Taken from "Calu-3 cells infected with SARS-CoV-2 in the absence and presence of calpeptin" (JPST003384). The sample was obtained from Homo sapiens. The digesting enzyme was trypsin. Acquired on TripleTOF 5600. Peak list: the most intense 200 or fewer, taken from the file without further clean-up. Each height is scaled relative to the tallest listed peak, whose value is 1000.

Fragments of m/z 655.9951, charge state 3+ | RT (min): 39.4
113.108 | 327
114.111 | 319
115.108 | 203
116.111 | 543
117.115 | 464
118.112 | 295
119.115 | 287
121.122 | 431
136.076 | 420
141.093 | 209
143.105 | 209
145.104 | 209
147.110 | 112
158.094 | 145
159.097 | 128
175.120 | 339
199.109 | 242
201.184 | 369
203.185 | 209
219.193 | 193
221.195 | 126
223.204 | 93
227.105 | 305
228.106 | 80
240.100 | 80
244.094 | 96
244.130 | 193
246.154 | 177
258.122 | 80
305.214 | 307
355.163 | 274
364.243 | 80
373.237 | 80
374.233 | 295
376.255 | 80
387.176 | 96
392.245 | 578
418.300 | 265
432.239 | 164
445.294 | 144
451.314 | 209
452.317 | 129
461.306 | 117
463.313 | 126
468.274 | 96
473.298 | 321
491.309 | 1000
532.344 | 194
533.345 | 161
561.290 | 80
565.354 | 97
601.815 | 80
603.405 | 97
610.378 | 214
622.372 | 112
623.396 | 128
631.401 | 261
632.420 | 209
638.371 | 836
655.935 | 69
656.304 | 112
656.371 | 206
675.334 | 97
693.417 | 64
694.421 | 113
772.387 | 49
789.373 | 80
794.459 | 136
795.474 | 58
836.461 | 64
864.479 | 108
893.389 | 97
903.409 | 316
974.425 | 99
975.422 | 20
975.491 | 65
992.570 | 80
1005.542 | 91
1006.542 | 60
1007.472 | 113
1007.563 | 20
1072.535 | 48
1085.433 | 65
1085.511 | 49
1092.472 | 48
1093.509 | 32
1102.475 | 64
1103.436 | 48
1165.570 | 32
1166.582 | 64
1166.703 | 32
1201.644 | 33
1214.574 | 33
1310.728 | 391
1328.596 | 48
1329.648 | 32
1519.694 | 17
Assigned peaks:
- 113.108: reporter
- 114.111: reporter
- 115.108: reporter
- 116.111: reporter
- 117.115: reporter
- 118.112: reporter
- 119.115: reporter
- 121.122: reporter
- 158.094: y1-NH3
- 175.120: y1
- 246.154: y2
- 305.214: intact tag
- 355.163: int(PEQ)
- 364.243: a1
- 392.245: b1
- 432.239: y3
- 463.313: a2
- 473.298: b2-H2O
- 491.309: b2
- 561.290: y4
- 610.378: a3
- 638.371: b3
- 675.334: y5
- 789.373: y6
- 864.479: b5
- 903.409: y7
- 974.425: y8
- 975.422: y8 isotope
- 975.491: b6-NH3
- 1328.596: y11
First choice: (itraq8)-SVFPEQANNNEWAR
ID confidence: confident, 99%
Could also be: none close
Mods: an iTRAQ 8-plex tag on the N-terminus | Theoretical neutral mass: 1964.9647 Da | Error: -0.6 ppm | Intensity explained: 49% | Cleavages seen: 12 of 13 | Protein: 26S proteasome non-ATPase regulatory subunit 3 (PSMD3, O43242) | Location: 274-287 | Species: Homo sapiens | Measured neutral mass: 1964.963 Da